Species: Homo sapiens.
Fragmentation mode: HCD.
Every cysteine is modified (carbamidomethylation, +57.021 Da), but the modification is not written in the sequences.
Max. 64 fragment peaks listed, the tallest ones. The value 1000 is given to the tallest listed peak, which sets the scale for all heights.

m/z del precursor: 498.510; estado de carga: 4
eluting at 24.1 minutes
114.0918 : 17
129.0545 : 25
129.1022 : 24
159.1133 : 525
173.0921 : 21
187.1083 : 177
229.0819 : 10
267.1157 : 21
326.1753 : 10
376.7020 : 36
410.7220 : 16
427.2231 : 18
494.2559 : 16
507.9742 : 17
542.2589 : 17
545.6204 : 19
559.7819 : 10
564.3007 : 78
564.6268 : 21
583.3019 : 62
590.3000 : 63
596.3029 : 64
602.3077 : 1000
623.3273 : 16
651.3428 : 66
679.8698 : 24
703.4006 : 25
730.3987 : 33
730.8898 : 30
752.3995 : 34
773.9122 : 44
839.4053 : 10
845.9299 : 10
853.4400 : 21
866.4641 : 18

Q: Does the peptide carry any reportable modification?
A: Nope.

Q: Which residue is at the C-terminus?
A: Lysine (K).

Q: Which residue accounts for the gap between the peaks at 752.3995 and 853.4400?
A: The separation is 101.0405, consistent with threonine (T) at residue mass 101.0477.

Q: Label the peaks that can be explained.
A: {"y(1)-H2O": 129.10, "a(2)": 159.11, "b(2)": 187.11, "y(6)²⁺": 326.18, "y(7)²⁺": 376.70, "y(8)²⁺": 427.22, "prec-NH3⁴⁺": 494.26, "y(17)³⁺": 583.30, "y(18)³⁺": 602.31, "y(11)²⁺": 623.33, "y(6)": 651.34, "y(12)²⁺": 679.87, "y(13)²⁺": 730.40, "y(7)": 752.40, "y(14)²⁺": 773.91, "y(16)²⁺": 845.93, "y(8)": 853.44}

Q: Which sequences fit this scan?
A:
1. SVGGGSSTIKYTTTSSSSRK: very likely

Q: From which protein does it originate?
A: Keratin, type II cytoskeletal 6A (KRT6A, P02538), residues 541 to 560; number of other genes with the same peptide: 2.

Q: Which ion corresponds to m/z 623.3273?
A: The annotation at m/z 623.3273 is y(11)²⁺, which stands for the last 11 residues (KYTTTSSSSRK), charge 2+.

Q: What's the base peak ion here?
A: It is y(18)³⁺ at m/z 602.3077: the last 18 residues (GGGSSTIKYTTTSSSSRK), charge 3+.

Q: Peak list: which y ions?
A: y6, y7, y8, y11, y12, y13, y14, y16, y17 and y18.